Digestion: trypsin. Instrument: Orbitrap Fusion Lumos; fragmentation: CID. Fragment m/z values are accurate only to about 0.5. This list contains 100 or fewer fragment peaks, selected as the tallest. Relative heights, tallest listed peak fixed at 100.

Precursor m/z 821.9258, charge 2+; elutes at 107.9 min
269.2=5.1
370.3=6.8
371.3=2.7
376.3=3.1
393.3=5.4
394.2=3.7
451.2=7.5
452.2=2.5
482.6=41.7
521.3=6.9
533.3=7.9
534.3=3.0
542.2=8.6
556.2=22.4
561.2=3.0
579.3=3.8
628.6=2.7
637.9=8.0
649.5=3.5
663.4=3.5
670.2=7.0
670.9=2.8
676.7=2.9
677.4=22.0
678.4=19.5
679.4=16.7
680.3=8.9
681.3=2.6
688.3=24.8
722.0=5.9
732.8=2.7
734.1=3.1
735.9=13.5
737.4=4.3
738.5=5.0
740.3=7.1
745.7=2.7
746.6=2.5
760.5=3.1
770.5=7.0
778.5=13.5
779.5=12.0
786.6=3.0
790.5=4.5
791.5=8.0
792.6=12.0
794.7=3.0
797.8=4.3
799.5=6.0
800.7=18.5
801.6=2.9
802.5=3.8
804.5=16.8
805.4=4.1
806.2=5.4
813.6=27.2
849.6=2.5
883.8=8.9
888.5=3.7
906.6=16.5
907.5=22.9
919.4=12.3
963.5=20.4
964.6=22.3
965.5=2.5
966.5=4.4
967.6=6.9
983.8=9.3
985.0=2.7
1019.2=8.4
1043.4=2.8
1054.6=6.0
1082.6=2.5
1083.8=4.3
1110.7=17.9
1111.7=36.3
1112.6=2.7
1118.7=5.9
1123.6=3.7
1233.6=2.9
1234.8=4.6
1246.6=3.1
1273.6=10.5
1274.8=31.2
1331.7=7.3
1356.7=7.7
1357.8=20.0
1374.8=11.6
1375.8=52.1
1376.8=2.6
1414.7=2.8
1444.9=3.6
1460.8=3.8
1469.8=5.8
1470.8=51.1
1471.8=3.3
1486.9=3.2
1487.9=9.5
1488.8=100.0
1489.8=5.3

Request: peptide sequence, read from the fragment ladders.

Precursor (2+) at m/z 821.9258: neutral mass 1641.837 Da.

y ladder (C-terminus first), start = water + proton (19.018):
y2 269.2: +250.2 = a gap that could be H + L/I, or S + Y
y3 370.3: +101.1 = T
y4 533.3: +163.0 = Y
y6 737.4: +204.1 = a gap that could be F + G, or G + M(+15.99)
y8 966.5: +229.1 = a gap that could be D + N, or Q + T
Between the last y ion and the whole peptide (MH+): 676.3 = a stretch that the mass alone does not identify

b-ion ladder, read starting at the N-terminus, from a single proton (1.007):
b1 393.3: +392.3 = Y with the terminal +229.16
b2 521.3: +128.0 = Q
b? 677.4: +156.1 = a gap that could be R, or G + V
b? 778.5: +101.1 = T
b? 906.6: +128.1 = Q
b? 963.5: +56.9 = G
b? 1110.7: +147.2 = F
b? 1273.6: +162.9 = Y
b? 1374.8: +101.2 = T
b? 1487.9: +113.1 = L/I
Going from the last b ion to the whole peptide (MH+ minus water): 136.9 = H

Putting the steps together: (+229.16)-YQ<156.1>TQGFYTLH. This is not a full sequence. L is written for L/I.

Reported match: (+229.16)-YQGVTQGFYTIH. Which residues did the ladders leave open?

GV weighs 156.090, for the gap of 156.1.
The whole peptide comes to 1641.835 Da, against 1641.837 measured.

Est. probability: 0.99
Fragment assignments: y2+ at 269.2, y3+ at 370.3, b1+ at 393.3, b2+ at 521.3, y4+ at 533.3, y4+ M+1 at 534.3, a4+ at 649.5, b4+ at 677.4, y6+ at 737.4, b5-H2O+ at 760.5, b5+ at 778.5, b6-H2O+ at 888.5, b6+ at 906.6, b7+ at 963.5, y8+ at 966.5, a8+ at 1082.6, b8+ at 1110.7, b9+ at 1273.6, b10-H2O+ at 1356.7, b10-NH3+ at 1357.8, b10+ at 1374.8, b11-H2O+ at 1469.8, b11-NH3+ at 1470.8, b11-NH3+ M+1 at 1471.8, b11+ at 1487.9